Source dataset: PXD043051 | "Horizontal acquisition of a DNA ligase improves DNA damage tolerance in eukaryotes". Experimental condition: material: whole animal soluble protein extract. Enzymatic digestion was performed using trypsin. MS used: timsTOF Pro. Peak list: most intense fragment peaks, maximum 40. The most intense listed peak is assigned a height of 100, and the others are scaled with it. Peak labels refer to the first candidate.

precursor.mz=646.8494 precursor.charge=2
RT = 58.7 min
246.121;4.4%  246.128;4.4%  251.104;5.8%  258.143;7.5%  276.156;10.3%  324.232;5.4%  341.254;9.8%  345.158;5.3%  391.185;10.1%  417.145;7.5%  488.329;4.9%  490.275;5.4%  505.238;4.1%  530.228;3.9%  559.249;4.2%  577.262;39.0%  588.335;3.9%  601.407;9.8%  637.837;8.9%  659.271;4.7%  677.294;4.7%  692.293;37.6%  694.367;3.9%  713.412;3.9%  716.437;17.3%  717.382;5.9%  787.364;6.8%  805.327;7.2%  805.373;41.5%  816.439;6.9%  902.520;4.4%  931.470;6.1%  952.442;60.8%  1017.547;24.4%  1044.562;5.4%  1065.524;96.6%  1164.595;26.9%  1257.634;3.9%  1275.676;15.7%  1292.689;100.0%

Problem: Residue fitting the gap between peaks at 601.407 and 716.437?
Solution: That is a gap of 115.030, so it matches aspartate (D) (residue mass 115.027).

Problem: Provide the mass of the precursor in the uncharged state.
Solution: The calculation (m/z − 1.00728) × 2 returns 1291.684 Da.

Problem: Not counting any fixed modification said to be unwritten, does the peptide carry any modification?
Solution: The answer is no.

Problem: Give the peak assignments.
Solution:
258.143,y2-H2O+
276.156,y2+
324.232,b3-NH3+
341.254,b3+
391.185,y3+
488.329,b4+
530.228,LDWD internal
559.249,y4-H2O+
577.262,y4+
601.407,b5+
637.837,p-H2O++
692.293,y5+
716.437,b6+
787.364,y6-H2O+
805.373,y6+
902.520,b7+
952.442,y7+
1017.547,b8+
1065.524,y8+
1164.595,y9+
1292.689,p+

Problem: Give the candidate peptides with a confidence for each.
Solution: KVIFLDWDEK (99%)

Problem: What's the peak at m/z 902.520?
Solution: It is b7+ at m/z 902.520: the first 7 residues (KVIFLDW), charge 1+.

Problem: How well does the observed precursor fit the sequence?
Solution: Calculation gives m/z 646.8479, hence an error of +2.3 ppm.

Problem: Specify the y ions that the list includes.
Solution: y2, y3, y4, y5, y6, y7, y8 and y9.